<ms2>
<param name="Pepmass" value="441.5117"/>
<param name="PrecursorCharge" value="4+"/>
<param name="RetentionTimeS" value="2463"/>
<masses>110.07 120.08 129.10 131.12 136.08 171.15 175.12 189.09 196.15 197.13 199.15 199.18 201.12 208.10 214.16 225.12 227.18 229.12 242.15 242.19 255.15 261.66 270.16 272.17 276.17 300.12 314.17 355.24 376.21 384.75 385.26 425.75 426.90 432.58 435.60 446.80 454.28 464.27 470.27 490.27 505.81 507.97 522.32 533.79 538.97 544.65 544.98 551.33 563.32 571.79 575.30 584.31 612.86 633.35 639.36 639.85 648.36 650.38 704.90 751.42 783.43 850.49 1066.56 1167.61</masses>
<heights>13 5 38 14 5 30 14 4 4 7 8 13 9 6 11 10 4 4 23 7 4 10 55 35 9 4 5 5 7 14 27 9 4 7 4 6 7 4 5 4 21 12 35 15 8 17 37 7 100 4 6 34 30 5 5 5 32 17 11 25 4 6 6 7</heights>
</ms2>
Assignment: IQILKTSEVTQHLPR - near certain, 99%
Mods: none; Molecular formula: C78H135N23O23; Calculated monoisotopic mass: 1762.0101 Da; Protein match: Tyrosine-protein phosphatase non-receptor type 9 (PTPN9, P43378); Location: 214-228; Measured neutral mass: 1762.018 Da; Order taken from the database: I1-Q2
Peak labels:
110.07 Imm-H
175.12 y1+
189.09 int TS
199.18 int IL-CO
201.12 int VT
214.16 a2+
225.12 b2-NH3+
227.18 int IL
229.12 int EV
242.15 b2+
242.19 int LK
255.15 y2-NH3+
261.66 y4++
272.17 y2+
355.24 b3+
376.21 y6++
385.26 y3+
425.75 y7++
432.58 y11+++
470.27 y12+++
490.27 y8++
507.97 y13+++
522.32 y4+
533.79 y9++
575.30 y10-H2O++
584.31 y10++
633.35 y5-NH3+
639.36 y11-H2O++
639.85 y11-NH3++
648.36 y11++
650.38 y5+
704.90 y12++
751.42 y6+
850.49 y7+
1066.56 y9+
1167.61 y10+

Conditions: Taxon: Homo sapiens. The digesting enzyme was trypsin. For these spectra the fragmentation method was HCD.